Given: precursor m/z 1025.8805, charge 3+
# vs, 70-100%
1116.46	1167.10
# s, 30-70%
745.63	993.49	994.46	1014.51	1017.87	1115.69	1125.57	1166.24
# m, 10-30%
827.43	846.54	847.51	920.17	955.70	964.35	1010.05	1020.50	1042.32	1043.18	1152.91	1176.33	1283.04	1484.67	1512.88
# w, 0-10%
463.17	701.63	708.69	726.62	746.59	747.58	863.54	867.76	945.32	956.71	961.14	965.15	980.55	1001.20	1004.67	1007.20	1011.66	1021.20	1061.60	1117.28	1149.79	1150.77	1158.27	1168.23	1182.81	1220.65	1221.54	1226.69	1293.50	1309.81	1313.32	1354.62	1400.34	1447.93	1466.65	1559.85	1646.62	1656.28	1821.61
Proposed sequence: IVDLATLTGAC[Carbamidomethyl]IIGLGSSIAGVFTPSDDLAK, 0.90
Modifications: carbamidomethylation on C11
Chemical formula: C136H227N33O45S
Monoisotopic mass: 3074.6210 Da
Backbone bonds with an ion: 9 of 30
Precursor neutral mass: 3074.620 Da
Stretches of unproven order: I1-A5, T6-L7, G9-A10, C11-I19, G21-V22, P25-K31
Interpreted peaks:
- 726.62: b7
- 745.63: y7
- 746.59: y7 13C
- 747.58: b15-H2O(2+)
- 827.43: b8
- 846.54: y8
- 955.70: b10
- 956.71: b10 13C
- 964.35: b20(2+)
- 993.49: y9
- 1042.32: b22(2+)
- 1115.69: b11 or b23(2+)
- 1125.57: y23(2+)
- 1149.79: y11
- 1150.77: y11 13C
- 1166.24: b24(2+)
- 1220.65: y12
- 1283.04: y26(2+)

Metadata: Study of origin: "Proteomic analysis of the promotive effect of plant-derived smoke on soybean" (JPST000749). Sample details: organism: Glycine max (soybean). The protein sample was treated with trypsin for digestion. MS used: LTQ Orbitrap. Fragment tolerance: 0.5 m/z.